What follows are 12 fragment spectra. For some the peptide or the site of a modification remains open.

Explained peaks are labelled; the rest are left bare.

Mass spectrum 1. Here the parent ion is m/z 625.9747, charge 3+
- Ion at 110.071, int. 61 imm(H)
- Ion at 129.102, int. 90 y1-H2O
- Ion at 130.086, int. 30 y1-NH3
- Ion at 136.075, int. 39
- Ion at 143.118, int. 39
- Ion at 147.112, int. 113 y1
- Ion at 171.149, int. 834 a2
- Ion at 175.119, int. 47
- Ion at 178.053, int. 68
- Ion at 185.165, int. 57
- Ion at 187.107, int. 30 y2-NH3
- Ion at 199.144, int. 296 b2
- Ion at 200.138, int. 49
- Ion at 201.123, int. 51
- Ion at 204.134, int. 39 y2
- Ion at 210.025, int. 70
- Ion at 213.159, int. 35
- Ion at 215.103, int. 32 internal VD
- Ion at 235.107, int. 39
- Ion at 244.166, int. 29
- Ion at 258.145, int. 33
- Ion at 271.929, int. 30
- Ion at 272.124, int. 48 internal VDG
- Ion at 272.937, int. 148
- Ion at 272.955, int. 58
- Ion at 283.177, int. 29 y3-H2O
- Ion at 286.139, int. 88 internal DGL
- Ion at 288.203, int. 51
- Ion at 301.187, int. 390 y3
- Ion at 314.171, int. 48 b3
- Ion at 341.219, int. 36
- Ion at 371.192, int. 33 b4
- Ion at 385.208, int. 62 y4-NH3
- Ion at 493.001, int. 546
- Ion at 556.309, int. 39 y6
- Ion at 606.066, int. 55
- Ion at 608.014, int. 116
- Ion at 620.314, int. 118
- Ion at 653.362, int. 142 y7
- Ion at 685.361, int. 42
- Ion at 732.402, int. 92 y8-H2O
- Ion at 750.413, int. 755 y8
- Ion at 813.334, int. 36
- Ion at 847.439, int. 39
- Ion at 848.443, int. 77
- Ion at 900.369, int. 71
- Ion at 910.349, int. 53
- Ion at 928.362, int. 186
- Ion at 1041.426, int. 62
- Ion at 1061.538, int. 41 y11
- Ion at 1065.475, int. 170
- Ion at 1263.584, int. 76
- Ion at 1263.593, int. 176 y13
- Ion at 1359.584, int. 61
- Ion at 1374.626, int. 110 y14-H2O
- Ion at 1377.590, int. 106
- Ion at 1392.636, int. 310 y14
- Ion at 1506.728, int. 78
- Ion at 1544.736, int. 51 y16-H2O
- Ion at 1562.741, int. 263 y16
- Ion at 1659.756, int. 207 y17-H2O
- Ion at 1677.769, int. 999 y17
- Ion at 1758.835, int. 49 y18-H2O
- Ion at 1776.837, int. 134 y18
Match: VVDGLESDSSHPPPGTPGK (confidence 75%)

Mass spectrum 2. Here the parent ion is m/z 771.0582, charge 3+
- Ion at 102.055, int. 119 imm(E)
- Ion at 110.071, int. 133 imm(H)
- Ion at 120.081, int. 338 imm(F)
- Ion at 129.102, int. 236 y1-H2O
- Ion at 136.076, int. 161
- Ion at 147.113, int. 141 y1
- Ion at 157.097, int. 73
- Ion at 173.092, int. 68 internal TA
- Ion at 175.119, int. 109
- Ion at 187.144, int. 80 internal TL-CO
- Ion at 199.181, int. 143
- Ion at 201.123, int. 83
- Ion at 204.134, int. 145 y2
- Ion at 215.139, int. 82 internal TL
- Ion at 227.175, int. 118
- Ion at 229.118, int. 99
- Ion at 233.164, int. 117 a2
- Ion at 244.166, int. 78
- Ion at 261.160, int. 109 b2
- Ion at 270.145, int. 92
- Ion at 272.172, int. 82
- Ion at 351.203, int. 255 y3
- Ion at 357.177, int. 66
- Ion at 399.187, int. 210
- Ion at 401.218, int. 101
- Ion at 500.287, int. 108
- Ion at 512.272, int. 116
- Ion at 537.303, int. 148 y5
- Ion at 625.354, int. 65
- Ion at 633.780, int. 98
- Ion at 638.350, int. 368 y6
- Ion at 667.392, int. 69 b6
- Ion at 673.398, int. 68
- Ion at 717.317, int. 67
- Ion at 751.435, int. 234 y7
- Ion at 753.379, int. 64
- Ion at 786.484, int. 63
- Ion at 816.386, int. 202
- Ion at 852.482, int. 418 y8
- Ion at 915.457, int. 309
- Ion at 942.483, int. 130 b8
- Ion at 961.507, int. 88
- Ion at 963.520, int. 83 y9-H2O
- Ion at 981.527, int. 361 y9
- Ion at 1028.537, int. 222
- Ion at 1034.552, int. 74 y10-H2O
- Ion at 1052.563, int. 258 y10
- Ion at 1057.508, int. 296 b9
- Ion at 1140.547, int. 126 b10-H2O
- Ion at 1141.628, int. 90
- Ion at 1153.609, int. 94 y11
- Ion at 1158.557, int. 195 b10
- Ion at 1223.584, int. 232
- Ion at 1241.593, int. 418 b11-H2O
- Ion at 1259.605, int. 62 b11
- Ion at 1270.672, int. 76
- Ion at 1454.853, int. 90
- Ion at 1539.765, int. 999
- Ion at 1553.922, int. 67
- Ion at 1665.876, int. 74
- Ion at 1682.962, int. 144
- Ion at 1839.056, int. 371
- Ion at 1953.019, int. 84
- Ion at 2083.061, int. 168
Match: IFVHGLGW[Dioxidation]DTTAETLTSVFGK (confidence 85%)
Bond coverage: 14 of 20
Order taken from the database: I1-F2, V3-L6, G7-W8, S17-V18

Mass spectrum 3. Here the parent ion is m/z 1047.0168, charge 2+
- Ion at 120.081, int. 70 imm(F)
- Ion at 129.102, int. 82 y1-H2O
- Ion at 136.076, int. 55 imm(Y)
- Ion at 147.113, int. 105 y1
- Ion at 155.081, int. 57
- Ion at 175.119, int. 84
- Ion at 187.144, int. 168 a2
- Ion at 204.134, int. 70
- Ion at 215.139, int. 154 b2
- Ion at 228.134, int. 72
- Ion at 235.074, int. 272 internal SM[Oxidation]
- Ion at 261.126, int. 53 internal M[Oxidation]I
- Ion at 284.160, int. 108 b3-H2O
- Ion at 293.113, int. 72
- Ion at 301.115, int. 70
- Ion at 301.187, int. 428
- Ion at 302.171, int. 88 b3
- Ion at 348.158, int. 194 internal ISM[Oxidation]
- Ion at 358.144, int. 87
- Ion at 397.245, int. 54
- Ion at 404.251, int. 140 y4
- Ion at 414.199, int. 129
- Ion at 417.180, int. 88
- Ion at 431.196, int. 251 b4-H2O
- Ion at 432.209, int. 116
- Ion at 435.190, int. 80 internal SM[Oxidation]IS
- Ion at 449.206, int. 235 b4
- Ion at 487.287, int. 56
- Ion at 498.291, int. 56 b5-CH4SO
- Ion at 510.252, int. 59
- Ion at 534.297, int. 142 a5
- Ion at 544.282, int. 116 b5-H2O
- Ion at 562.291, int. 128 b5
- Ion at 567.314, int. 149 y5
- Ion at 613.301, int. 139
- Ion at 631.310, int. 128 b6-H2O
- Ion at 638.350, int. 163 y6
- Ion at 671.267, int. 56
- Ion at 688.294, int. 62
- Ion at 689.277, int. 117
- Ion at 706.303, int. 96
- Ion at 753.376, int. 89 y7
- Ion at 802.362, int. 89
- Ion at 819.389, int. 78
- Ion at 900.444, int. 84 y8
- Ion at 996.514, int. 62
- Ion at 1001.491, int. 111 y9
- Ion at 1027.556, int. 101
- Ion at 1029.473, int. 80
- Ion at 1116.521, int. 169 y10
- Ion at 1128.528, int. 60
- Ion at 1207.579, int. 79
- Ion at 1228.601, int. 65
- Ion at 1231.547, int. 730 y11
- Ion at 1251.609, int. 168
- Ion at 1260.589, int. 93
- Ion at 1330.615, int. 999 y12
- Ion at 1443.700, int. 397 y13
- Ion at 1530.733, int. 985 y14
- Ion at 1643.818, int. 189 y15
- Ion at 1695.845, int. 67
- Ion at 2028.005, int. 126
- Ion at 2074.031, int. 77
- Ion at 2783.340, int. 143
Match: TISM[Oxidation]ISIVDDTFDAYGTVK selected as M+1 (confidence 99%)
Bond coverage: 15 of 18
Order taken from the database: T1-I2, G16-V18

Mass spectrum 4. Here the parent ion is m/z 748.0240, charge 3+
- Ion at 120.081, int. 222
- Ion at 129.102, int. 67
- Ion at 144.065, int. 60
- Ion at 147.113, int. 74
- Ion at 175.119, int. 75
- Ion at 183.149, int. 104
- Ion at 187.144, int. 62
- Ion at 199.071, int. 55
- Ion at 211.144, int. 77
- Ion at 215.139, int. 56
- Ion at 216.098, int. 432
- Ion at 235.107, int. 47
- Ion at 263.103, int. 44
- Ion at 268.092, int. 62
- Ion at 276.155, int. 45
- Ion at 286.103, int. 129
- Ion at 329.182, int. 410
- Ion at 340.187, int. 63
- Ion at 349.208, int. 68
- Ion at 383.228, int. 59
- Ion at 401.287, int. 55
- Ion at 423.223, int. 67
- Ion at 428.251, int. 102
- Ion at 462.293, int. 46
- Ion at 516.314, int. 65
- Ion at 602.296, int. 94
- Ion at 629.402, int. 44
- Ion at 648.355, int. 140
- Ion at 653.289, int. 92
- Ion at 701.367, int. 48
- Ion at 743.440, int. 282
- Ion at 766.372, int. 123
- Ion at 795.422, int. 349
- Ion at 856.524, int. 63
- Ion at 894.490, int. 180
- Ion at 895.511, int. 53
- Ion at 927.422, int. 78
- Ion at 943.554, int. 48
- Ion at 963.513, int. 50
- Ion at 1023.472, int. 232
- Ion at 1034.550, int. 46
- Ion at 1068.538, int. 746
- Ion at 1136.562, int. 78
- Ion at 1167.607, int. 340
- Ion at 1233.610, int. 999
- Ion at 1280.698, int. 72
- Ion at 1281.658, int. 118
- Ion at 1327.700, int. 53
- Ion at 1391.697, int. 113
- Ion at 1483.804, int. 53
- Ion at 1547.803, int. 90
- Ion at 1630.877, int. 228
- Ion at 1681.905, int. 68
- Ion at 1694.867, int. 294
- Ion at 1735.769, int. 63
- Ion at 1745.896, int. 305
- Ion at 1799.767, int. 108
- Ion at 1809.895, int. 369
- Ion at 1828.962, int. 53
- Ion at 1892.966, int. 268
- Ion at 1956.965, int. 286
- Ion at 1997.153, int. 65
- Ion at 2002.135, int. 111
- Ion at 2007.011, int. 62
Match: no reliable match

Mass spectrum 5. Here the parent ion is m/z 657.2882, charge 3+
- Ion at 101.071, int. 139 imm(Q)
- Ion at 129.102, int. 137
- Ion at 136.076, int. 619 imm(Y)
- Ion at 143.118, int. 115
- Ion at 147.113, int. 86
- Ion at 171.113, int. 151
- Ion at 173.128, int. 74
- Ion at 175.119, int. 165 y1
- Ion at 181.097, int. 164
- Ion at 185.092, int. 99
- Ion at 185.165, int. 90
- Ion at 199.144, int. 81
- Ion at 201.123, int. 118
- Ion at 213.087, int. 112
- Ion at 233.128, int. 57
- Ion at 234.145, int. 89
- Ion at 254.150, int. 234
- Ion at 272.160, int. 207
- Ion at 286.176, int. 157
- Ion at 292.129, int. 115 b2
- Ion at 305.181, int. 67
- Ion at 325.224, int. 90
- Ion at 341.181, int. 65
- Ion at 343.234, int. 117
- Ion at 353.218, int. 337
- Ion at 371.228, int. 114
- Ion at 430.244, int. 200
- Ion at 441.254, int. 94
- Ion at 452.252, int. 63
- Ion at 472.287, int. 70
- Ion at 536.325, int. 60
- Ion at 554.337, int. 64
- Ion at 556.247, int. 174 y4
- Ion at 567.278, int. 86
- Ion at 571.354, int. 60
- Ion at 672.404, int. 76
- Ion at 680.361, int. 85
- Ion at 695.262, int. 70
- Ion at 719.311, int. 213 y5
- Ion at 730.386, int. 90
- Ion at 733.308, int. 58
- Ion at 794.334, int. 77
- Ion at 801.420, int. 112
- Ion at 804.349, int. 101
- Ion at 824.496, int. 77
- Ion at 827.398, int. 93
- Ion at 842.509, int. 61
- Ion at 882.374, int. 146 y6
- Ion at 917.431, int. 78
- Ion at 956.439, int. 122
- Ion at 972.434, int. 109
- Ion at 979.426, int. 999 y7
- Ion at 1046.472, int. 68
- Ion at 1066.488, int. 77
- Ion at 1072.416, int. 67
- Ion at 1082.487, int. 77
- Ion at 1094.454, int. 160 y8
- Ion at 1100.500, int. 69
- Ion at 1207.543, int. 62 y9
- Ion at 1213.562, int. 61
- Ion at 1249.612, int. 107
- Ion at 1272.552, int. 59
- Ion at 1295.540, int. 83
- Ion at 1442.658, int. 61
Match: YQNNQNLDPYYHEDR selected as M+1 (confidence 99%)
Bond coverage: 8 of 14
Order taken from the database: Y1-Q2, N3-N6, H12-D14

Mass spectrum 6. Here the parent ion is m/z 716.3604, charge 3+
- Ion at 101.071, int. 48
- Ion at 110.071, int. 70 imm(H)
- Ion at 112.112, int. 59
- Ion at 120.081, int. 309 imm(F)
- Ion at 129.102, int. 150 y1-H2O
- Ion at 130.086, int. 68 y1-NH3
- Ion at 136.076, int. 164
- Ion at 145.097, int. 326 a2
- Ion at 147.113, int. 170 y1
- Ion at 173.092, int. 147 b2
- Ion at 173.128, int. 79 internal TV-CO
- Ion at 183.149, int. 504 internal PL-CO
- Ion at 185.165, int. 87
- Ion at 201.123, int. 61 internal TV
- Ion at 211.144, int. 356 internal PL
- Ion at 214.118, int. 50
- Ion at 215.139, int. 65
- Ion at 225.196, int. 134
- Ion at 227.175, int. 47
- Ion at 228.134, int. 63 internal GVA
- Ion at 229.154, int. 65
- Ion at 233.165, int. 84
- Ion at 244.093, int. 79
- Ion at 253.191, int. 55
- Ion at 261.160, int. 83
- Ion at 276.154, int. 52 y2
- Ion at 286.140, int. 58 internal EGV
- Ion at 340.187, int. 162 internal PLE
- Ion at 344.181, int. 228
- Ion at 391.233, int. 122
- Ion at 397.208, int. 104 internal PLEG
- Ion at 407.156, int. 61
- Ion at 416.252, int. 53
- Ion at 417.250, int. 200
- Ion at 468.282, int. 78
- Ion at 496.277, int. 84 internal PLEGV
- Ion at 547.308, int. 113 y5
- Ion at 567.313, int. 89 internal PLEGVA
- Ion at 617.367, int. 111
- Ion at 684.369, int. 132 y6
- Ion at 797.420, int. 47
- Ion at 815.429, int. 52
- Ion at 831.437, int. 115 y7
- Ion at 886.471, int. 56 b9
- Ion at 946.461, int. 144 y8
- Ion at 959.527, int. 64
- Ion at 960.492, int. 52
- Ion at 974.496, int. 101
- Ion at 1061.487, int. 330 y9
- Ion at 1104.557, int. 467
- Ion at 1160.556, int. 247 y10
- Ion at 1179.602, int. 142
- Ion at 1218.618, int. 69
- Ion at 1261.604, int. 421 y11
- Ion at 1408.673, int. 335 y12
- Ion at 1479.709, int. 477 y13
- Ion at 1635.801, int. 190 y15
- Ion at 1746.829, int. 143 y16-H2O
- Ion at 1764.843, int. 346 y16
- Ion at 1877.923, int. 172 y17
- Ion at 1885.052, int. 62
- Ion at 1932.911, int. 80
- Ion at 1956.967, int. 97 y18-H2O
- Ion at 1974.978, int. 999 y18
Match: TAPLEGVAFTVDDFHSALEK (confidence 75%)

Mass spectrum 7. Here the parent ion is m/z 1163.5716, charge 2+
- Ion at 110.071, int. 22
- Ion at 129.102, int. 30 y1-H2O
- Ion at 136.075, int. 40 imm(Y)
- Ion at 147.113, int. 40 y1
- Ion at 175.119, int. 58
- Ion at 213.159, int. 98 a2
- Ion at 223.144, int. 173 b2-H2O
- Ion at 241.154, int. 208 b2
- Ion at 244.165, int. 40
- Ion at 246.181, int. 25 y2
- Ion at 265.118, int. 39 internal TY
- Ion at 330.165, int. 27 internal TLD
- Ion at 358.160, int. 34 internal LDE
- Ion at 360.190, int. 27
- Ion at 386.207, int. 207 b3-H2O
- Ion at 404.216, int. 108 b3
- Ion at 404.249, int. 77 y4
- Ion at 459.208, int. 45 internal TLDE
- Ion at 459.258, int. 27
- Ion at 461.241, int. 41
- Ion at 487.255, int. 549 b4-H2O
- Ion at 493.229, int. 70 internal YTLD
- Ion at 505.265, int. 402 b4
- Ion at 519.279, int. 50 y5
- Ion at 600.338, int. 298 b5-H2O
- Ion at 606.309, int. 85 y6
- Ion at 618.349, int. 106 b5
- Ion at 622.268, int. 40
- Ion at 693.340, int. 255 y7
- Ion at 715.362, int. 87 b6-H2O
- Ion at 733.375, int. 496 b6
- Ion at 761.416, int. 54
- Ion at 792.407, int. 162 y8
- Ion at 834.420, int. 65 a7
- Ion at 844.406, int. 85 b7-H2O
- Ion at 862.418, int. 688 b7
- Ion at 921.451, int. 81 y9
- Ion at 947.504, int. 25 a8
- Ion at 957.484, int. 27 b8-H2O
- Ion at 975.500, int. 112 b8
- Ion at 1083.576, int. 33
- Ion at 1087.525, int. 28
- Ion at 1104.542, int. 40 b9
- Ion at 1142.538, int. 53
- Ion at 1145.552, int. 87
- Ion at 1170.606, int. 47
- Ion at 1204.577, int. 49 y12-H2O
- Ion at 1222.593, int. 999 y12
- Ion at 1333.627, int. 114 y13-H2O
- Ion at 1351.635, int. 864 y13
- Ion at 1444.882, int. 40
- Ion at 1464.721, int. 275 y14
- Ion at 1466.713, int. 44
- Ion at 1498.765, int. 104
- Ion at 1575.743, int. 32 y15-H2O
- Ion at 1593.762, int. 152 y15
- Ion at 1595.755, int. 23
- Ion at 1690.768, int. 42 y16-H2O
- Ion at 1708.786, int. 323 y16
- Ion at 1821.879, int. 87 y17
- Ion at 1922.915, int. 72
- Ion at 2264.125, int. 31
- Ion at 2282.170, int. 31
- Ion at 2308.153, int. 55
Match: [Delta:H(2)C(2)]-LTYTLDEIEGPFEVSSDGTVK (confidence 85%)
Bond coverage: 16 of 20
Order taken from the database: L1-T2, G10-F12, G18-T19

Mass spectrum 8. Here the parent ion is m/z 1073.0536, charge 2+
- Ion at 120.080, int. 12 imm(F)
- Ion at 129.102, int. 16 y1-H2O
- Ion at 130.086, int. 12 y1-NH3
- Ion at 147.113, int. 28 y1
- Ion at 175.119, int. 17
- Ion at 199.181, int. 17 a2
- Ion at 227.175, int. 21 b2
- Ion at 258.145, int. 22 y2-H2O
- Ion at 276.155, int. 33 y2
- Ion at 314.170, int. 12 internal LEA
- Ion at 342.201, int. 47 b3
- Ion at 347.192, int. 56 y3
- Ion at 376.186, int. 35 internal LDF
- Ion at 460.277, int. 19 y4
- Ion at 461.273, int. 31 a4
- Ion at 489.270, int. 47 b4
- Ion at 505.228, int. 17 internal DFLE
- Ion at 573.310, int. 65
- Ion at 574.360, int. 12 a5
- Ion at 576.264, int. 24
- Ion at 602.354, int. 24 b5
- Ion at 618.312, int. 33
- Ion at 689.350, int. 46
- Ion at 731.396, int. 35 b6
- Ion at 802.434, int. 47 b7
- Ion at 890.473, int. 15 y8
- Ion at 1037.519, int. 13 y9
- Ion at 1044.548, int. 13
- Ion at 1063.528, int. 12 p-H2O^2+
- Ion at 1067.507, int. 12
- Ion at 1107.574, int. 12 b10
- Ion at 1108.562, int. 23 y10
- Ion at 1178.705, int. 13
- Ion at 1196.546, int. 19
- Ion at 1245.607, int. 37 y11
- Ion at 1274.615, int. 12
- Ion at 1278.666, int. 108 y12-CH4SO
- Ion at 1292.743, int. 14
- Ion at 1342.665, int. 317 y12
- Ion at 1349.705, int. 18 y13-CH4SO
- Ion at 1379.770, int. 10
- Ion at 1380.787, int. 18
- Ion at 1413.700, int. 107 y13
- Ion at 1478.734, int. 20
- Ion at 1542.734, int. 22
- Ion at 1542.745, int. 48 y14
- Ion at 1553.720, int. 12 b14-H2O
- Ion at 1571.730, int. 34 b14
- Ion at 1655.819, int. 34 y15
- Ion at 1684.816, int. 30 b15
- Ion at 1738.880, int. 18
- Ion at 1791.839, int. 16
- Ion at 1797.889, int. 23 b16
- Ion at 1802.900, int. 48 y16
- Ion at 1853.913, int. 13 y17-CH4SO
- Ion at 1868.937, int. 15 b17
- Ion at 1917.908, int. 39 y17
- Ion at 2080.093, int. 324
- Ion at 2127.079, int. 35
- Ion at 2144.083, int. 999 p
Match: LLDFLEAPHAM[Oxidation]TSELLAEK selected as M+1 (confidence 99%)
Bond coverage: 15 of 18
Order taken from the database: T12-E14

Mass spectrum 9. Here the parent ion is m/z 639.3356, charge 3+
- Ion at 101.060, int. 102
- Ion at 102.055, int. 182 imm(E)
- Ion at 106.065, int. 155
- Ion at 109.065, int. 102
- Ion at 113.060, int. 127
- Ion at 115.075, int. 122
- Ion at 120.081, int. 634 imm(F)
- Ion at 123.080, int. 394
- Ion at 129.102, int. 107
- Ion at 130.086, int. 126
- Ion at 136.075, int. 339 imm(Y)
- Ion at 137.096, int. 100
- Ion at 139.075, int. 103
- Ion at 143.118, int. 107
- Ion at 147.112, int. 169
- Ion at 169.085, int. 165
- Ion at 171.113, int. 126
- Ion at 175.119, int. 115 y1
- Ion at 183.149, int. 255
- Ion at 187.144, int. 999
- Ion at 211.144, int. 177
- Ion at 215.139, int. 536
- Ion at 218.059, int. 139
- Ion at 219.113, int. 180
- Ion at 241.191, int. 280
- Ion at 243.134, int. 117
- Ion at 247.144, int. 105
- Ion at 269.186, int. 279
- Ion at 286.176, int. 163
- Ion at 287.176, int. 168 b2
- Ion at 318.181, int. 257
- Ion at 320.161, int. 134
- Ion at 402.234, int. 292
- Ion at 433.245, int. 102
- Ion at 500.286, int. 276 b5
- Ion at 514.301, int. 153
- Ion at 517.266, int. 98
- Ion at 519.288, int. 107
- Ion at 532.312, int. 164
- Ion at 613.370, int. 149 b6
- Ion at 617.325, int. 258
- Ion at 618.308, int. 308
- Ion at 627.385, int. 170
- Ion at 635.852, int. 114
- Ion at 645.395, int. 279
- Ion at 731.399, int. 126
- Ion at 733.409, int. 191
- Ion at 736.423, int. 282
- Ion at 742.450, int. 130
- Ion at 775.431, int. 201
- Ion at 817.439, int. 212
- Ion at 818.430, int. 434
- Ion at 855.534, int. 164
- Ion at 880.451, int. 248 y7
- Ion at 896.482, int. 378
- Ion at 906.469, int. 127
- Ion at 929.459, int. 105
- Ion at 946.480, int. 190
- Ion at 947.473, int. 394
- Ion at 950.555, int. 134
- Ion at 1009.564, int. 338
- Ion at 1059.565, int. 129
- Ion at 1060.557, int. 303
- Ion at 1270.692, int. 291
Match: [Delta:H(2)C(2)]-IFVGGLPYYFTESQIR (confidence 40%)

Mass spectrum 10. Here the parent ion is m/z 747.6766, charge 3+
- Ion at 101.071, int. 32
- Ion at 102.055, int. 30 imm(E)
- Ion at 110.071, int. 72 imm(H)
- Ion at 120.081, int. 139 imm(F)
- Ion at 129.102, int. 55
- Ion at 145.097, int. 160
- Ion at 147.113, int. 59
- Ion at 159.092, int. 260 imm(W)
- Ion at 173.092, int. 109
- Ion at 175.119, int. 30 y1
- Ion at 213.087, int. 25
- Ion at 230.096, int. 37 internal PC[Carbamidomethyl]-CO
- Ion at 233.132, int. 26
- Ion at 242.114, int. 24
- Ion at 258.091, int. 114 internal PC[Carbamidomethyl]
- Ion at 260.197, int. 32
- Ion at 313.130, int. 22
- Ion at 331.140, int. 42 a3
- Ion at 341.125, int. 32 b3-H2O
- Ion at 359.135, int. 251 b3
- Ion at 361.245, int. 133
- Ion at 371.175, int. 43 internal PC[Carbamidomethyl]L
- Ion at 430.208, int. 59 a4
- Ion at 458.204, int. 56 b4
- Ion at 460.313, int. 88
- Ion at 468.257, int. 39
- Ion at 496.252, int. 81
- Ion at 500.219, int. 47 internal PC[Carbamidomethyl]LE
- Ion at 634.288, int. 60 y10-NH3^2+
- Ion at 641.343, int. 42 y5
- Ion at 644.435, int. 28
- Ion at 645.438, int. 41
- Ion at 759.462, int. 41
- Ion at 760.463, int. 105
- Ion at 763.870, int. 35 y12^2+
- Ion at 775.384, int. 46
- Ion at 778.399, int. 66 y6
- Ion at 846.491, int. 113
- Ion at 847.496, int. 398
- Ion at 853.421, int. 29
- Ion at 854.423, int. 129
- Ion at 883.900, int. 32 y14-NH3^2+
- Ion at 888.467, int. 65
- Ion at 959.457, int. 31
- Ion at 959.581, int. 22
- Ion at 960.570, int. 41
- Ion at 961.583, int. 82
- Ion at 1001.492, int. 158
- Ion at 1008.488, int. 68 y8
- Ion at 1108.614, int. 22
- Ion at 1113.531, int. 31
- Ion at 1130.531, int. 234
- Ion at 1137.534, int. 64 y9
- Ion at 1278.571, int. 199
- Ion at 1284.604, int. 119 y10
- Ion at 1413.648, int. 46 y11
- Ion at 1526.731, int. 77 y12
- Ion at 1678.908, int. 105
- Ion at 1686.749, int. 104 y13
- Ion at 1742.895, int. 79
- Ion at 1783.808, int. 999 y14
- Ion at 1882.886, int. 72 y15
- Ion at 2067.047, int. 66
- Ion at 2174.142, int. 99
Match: N[Deamidated]GWVPC[Carbamidomethyl]LEFETEHGFVYR (confidence 95%)
Bond coverage: 11 of 17
Order taken from the database: N1-W3, T11-E12, G14-Y17

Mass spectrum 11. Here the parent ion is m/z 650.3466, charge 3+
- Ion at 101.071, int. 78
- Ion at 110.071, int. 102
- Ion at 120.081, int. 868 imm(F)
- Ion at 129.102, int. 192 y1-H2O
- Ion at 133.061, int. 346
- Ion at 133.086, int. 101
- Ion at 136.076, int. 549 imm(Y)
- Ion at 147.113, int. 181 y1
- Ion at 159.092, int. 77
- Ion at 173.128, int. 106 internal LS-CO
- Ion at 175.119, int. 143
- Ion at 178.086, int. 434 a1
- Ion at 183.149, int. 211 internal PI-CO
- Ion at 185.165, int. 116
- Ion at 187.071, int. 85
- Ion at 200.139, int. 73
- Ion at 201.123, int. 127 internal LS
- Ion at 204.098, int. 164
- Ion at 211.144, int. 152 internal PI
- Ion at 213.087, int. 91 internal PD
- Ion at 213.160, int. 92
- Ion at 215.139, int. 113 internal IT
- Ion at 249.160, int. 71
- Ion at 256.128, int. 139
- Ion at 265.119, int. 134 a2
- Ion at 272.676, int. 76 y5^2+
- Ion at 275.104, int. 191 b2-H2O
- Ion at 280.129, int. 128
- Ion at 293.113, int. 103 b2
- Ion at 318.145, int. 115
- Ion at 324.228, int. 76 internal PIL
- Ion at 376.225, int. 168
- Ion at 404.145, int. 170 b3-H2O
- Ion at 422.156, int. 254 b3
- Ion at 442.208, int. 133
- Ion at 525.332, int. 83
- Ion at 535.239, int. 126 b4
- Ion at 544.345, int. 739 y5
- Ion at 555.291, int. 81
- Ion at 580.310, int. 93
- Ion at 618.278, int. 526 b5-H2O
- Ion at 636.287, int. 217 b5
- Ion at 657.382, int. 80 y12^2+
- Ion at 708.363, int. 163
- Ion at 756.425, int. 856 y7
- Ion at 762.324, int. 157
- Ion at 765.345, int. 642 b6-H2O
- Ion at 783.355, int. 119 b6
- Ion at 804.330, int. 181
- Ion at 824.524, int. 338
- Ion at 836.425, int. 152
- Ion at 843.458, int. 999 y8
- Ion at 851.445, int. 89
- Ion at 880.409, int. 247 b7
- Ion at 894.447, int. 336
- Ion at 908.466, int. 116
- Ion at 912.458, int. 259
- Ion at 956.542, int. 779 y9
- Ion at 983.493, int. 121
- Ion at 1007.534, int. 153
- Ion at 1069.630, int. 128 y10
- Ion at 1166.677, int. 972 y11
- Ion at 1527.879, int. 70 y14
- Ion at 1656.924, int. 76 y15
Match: [Acetyl]-YSEITFPILSPDPATKK (confidence 90%)
Bond coverage: 11 of 16
Order taken from the database: Y1-S2, P11-D12, P13-K16

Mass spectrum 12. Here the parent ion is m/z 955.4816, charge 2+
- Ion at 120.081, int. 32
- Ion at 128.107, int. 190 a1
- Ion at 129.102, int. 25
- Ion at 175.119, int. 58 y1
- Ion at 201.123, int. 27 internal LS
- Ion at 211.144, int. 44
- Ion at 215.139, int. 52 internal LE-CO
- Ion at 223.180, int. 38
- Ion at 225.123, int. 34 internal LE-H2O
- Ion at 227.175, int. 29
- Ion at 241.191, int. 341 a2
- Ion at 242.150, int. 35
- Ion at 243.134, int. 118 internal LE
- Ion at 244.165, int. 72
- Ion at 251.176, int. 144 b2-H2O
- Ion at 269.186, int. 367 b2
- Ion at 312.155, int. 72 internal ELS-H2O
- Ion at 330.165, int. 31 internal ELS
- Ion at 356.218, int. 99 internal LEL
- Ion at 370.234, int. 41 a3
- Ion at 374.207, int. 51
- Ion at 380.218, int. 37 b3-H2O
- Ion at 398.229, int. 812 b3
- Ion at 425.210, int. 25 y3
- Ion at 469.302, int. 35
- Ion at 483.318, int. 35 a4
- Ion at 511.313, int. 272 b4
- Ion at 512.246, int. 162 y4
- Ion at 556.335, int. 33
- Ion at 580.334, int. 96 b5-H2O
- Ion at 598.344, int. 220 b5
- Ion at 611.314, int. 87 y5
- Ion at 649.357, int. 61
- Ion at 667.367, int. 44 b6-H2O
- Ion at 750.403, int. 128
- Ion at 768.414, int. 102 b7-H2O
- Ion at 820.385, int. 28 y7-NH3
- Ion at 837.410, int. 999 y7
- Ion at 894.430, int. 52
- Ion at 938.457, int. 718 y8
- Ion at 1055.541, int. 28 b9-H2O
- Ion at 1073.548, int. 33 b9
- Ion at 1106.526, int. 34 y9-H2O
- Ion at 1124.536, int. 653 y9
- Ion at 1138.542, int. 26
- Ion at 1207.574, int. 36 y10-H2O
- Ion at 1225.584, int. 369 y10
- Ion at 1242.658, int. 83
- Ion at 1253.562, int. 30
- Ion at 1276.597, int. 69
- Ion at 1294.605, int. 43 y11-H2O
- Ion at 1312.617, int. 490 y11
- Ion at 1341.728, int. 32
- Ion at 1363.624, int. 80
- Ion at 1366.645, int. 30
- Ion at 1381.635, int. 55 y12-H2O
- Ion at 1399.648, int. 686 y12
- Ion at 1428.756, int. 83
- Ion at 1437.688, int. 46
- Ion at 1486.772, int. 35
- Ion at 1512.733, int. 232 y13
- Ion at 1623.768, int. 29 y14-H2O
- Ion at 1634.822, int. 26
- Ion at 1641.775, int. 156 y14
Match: [Acetyl]-LLELSSTWTPEVSSYR (confidence 70%)

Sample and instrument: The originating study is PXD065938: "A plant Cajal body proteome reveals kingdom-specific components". Sampled organism(s): Nicotiana benthamiana. Peptides were produced with trypsin as the protease. These are deconvoluted peaks, so an ion of higher charge, the precursor included, can appear at its 1+ m/z.